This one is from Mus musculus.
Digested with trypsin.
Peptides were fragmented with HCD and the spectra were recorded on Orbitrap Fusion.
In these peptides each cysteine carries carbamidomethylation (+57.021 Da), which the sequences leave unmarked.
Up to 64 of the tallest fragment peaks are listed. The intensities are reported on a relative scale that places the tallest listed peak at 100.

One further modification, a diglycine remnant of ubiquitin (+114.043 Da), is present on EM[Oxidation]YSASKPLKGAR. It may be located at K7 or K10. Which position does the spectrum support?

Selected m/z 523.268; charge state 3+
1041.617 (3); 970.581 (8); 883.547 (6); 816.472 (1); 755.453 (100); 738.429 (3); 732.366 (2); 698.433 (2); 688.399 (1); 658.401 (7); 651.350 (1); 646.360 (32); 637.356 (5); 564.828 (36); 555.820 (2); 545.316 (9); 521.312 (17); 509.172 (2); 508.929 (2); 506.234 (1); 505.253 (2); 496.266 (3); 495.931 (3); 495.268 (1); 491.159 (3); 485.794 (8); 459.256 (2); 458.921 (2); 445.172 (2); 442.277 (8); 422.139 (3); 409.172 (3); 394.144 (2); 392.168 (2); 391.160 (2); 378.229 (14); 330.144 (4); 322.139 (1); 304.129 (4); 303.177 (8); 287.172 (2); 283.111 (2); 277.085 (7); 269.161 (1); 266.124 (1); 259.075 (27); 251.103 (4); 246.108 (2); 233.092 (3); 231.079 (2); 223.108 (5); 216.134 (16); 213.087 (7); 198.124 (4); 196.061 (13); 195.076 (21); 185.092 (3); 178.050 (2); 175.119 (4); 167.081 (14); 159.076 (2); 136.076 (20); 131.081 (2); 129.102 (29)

The position is K10, as in EM[Oxidation]YSASKPLK[GG]GAR. K10 accounts for y6++ at 378.229, y4 at 545.316 and y6 at 755.453, which K7 cannot do.

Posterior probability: 99%
Interpreted peaks: y1 at 175.119, y3 at 303.177, y4 at 545.316, y5 at 658.401, y6 at 755.453, y6++ at 378.229, y7 at 883.547, y7++ at 442.277, y8 at 970.581, y8++ at 485.794, y9 at 1041.617, y9++ at 521.312, y10++ at 564.828, y11++ at 646.360, b2 at 277.085, y6-NH3 at 738.429, y10-H2O++ at 555.820, y11-H2O++ at 637.356, b2-CH4SO at 213.087, b2-H2O at 259.075, b3-H2O at 422.139, b4-H2O at 509.172, int. SA-CO at 131.081, int. SA at 159.076, int. SK-H2O at 198.124, int. SK at 216.134, int. YS-CO at 223.108, int. YS-H2O at 233.092, int. SAS at 246.108, int. YS at 251.103, int. ASK-H2O at 269.161, int. ASK at 287.172, int. YSA-H2O at 304.129, int. YSA at 322.139, int. YSAS at 409.172, imm(Y) at 136.076